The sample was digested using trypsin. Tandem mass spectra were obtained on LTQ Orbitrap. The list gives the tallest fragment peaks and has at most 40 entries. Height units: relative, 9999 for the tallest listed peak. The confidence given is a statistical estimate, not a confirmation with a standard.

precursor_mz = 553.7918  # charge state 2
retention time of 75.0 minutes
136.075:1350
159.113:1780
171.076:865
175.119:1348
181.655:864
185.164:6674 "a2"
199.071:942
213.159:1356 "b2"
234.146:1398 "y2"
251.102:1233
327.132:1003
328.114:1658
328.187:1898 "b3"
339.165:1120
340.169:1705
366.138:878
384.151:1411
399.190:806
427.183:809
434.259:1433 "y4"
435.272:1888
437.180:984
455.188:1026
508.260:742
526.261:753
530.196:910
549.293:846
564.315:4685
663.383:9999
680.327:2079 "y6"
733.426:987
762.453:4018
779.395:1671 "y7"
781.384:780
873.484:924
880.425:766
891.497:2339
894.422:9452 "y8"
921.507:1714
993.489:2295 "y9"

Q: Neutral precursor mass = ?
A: Taking the proton mass 1.00728 off the m/z and then multiplying by 2 gives 1105.569 Da.

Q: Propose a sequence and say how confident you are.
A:
* IVDVMDSLSK [0.99]
Likely co-fragmented peptide: ESEVVEFIR, charge 2, m/z 554.29; its peaks: y1 175.119, y3 435.272, y4 564.315, y5 663.383, y6 762.453, y7 891.497